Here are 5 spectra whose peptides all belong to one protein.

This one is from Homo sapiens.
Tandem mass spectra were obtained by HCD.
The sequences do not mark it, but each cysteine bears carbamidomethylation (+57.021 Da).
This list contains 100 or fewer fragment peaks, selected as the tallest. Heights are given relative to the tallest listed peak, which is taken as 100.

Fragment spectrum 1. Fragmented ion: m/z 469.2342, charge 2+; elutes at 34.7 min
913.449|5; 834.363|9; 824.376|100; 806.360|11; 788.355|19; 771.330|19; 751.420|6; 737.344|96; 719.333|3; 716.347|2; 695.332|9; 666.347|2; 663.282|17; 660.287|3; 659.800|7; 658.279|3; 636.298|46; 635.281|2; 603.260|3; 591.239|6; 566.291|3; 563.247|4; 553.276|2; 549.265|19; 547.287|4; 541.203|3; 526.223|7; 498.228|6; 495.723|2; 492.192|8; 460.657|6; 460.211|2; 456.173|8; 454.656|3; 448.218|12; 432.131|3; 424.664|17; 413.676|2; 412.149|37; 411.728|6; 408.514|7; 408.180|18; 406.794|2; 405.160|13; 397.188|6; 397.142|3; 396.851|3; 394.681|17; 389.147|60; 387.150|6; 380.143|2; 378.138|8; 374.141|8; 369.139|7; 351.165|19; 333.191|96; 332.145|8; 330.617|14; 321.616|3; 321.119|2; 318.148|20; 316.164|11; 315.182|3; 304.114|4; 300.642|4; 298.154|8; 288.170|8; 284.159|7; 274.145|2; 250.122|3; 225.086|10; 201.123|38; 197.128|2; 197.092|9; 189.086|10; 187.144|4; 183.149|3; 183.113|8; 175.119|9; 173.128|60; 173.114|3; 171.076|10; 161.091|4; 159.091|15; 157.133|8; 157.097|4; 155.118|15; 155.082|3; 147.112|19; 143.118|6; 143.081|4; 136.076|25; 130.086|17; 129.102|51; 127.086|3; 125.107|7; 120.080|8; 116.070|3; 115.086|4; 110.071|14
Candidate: LSTSTDWK (99%)
Interpreted peaks: [(129.102, "y(1)-H2O"), (130.086, "y(1)-NH3"), (147.112, "y(1)"), (159.091, "imm. W"), (161.091, "int ST-CO"), (171.076, "int ST-H2O"), (173.128, "a(2)"), (183.113, "b(2)-H2O"), (189.086, "int ST"), (201.123, "b(2)"), (284.159, "b(3)-H2O"), (304.114, "int STD"), (315.182, "y(2)-H2O"), (316.164, "y(2)-NH3"), (333.191, "y(2)"), (405.160, "int TSTD"), (448.218, "y(3)"), (549.265, "y(4)"), (636.298, "y(5)"), (719.333, "y(6)-H2O"), (737.344, "y(6)"), (806.360, "y(7)-H2O"), (824.376, "y(7)")]

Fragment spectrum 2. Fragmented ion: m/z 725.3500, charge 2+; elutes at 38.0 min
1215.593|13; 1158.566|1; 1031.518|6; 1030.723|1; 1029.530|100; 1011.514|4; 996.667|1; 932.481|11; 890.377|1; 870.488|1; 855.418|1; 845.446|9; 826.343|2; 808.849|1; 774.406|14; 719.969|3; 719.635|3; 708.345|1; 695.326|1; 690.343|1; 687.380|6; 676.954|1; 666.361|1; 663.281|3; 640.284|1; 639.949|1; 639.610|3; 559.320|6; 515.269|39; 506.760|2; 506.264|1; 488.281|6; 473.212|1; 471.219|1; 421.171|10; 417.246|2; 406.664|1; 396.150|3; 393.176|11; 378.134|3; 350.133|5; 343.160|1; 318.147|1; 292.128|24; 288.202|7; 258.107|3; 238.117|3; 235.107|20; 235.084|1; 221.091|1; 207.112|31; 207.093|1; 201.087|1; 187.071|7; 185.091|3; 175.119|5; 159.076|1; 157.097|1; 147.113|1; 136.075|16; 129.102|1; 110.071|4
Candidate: AYGEPSASQAAELR (99%)
Interpreted peaks: [(136.075, "imm. Y"), (157.097, "int PS-CO"), (159.076, "int SA"), (175.119, "y(1)"), (185.091, "int PS"), (187.071, "int GE"), (201.087, "int AE"), (207.112, "a(2)"), (221.091, "int YG"), (235.107, "b(2)"), (288.202, "y(2)"), (292.128, "b(3)"), (343.160, "int PSAS"), (350.133, "int YGE"), (393.176, "a(4)"), (417.246, "y(3)"), (421.171, "b(4)"), (471.219, "int PSASQ"), (488.281, "y(4)"), (506.264, "y(10)-H2O 2+"), (506.760, "y(10)-NH3 2+"), (515.269, "y(10) 2+"), (559.320, "y(5)"), (687.380, "y(6)"), (774.406, "y(7)"), (845.446, "y(8)"), (932.481, "y(9)"), (1011.514, "y(10)-H2O"), (1029.530, "y(10)"), (1158.566, "y(11)"), (1215.593, "y(12)")]

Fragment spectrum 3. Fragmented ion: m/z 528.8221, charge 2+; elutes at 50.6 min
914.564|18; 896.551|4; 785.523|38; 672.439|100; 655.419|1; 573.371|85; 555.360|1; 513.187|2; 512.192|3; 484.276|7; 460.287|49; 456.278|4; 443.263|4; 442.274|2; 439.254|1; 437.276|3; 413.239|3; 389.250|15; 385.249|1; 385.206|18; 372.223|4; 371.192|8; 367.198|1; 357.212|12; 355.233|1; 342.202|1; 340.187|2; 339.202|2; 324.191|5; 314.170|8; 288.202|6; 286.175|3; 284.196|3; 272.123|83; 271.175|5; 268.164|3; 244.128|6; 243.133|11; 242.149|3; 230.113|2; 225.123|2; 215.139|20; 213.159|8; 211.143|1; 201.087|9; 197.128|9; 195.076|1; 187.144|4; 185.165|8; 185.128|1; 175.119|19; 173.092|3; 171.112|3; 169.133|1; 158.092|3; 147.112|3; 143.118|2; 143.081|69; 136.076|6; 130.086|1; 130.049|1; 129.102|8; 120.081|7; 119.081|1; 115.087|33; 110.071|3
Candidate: AAEIVLATLR (99%)
Interpreted peaks: [(115.087, "a(2)"), (143.081, "b(2)"), (158.092, "y(1)-NH3"), (173.092, "int AT"), (175.119, "y(1)"), (185.128, "int LA"), (185.165, "int IV-CO"), (187.144, "int TL-CO"), (197.128, "int TL-H2O"), (201.087, "int AE"), (213.159, "int IV"), (215.139, "int TL"), (225.123, "int EI-H2O"), (243.133, "int EI"), (244.128, "a(3)"), (268.164, "int LAT-H2O"), (271.175, "y(2)-NH3"), (272.123, "b(3)"), (284.196, "int VLA"), (286.175, "int LAT"), (288.202, "y(2)"), (314.170, "int AEI"), (324.191, "int EIV-H2O"), (342.202, "int EIV"), (357.212, "a(4)"), (367.198, "b(4)-H2O"), (372.223, "y(3)-NH3"), (385.206, "b(4)"), (389.250, "y(3)"), (413.239, "int AEIV"), (442.274, "y(4)-H2O"), (443.263, "y(4)-NH3"), (456.278, "a(5)"), (460.287, "y(4)"), (484.276, "b(5)"), (555.360, "y(5)-H2O"), (573.371, "y(5)"), (672.439, "y(6)"), (785.523, "y(7)"), (896.551, "y(8)-H2O"), (914.564, "y(8)")]

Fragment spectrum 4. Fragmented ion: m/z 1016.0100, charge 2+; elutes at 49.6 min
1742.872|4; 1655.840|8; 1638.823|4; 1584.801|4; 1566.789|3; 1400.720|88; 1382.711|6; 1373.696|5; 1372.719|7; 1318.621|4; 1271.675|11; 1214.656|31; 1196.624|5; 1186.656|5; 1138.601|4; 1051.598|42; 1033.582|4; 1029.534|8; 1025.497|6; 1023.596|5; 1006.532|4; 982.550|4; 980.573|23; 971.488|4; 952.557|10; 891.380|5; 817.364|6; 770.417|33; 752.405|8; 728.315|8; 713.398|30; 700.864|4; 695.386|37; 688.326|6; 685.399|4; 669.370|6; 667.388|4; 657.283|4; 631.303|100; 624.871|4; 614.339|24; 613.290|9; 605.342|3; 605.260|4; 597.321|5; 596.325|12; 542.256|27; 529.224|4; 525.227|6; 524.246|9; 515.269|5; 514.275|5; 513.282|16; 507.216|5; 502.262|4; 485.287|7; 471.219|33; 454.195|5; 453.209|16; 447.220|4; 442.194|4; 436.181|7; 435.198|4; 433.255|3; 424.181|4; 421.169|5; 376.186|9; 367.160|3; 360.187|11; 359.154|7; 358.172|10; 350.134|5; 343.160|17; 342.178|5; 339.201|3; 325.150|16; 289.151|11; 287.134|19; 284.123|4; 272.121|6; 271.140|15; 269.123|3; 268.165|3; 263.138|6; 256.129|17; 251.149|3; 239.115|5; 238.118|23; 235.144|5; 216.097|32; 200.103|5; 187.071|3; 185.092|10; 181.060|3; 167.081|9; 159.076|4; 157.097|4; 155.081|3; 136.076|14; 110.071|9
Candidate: YVIHTVGPIAYGEPSASQAA (99%)
Interpreted peaks: [(110.071, "imm. H"), (136.076, "imm. Y"), (155.081, "int GP"), (157.097, "int VG"), (159.076, "int SA"), (167.081, "int PS-H2O"), (185.092, "int PS"), (187.071, "int GE"), (200.103, "int QA"), (216.097, "int SQ"), (235.144, "a(2)"), (238.118, "int PSA-H2O"), (239.115, "int HT"), (251.149, "int IH"), (256.129, "int PSA"), (263.138, "b(2)"), (268.165, "int GPI"), (269.123, "int ASQ-H2O"), (271.140, "y(3)-H2O"), (272.121, "y(3)-NH3"), (284.123, "int GEP"), (287.134, "int ASQ"), (289.151, "y(3)"), (339.201, "int GPIA"), (343.160, "int PSAS"), (350.134, "int YGE"), (358.172, "y(4)-H2O"), (359.154, "y(4)-NH3"), (376.186, "y(4)"), (421.169, "int AYGE"), (447.220, "y(5)"), (471.219, "int PSASQ"), (485.287, "a(4)"), (502.262, "int PIAYG"), (513.282, "b(4)"), (542.256, "int PSASQA"), (613.290, "y(7)-H2O"), (631.303, "y(7)"), (685.399, "a(6)"), (695.386, "b(6)-H2O"), (700.864, "b(13) 2+"), (713.398, "b(6)"), (752.405, "b(7)-H2O"), (770.417, "b(7)"), (817.364, "y(9)"), (971.488, "b(19) 2+"), (1023.596, "a(10)"), (1033.582, "b(10)-H2O"), (1051.598, "b(10)"), (1186.656, "a(11)"), (1214.656, "b(11)"), (1271.675, "b(12)"), (1318.621, "y(14)"), (1372.719, "a(13)"), (1382.711, "b(13)-H2O"), (1400.720, "b(13)"), (1566.789, "b(15)-H2O"), (1584.801, "b(15)"), (1655.840, "b(16)"), (1742.872, "b(17)")]

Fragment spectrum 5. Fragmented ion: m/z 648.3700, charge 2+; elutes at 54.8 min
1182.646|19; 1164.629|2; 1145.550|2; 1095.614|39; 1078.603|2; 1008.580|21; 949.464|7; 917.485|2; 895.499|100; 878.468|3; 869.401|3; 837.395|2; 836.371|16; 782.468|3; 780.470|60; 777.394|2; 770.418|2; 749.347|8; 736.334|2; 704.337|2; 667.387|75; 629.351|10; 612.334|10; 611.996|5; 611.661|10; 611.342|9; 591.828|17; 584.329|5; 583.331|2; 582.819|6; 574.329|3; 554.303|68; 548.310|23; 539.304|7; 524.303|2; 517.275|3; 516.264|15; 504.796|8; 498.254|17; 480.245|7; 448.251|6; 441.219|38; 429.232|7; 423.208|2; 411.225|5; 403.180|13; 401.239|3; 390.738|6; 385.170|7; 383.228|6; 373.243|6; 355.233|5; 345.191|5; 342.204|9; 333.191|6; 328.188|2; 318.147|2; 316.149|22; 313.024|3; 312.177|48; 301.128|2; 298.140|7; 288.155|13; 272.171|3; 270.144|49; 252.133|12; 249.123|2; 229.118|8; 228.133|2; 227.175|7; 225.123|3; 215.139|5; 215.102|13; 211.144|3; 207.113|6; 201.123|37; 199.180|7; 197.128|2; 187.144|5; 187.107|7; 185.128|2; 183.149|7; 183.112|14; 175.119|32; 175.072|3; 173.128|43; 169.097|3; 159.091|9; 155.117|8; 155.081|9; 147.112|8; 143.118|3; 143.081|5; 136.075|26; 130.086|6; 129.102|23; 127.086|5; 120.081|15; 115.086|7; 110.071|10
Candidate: LSSLDLLLEHR (99%)
Interpreted peaks: [(110.071, "imm. H"), (173.128, "a(2)"), (175.072, "int SS"), (175.119, "y(1)"), (183.112, "b(2)-H2O"), (199.180, "int LL-CO"), (201.123, "b(2)"), (227.175, "int LL"), (229.118, "int LD"), (270.144, "b(3)-H2O"), (288.155, "b(3)"), (298.140, "int SLD-H2O"), (312.177, "y(2)"), (316.149, "int SLD"), (342.204, "int LDL"), (373.243, "a(4)"), (383.228, "b(4)-H2O"), (390.738, "y(6) 2+"), (401.239, "b(4)"), (403.180, "int SSLD"), (423.208, "y(3)-H2O"), (429.232, "int SLDL"), (441.219, "y(3)"), (448.251, "y(7) 2+"), (498.254, "b(5)-H2O"), (504.796, "y(8) 2+"), (516.264, "b(5)"), (539.304, "y(9)-H2O 2+"), (548.310, "y(9) 2+"), (554.303, "y(4)"), (582.819, "y(10)-H2O 2+"), (591.828, "y(10) 2+"), (611.342, "b(6)-H2O"), (629.351, "b(6)"), (667.387, "y(5)"), (780.470, "y(6)"), (878.468, "y(7)-NH3"), (895.499, "y(7)"), (1008.580, "y(8)"), (1095.614, "y(9)"), (1164.629, "y(10)-H2O"), (1182.646, "y(10)")]

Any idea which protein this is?
ADP-ribose glycohydrolase MACROD1 (MACROD1, Q9BQ69).

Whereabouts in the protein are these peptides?
LSTSTDWK (89-96), YVIHTVGPIAYGEPSASQAA (222-241), AYGEPSASQAAELR (231-244), LSSLDLLLEHR (248-258), AAEIVLATLR (279-288).

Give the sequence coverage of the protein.
Of 325 residues, they cover 52 (16%).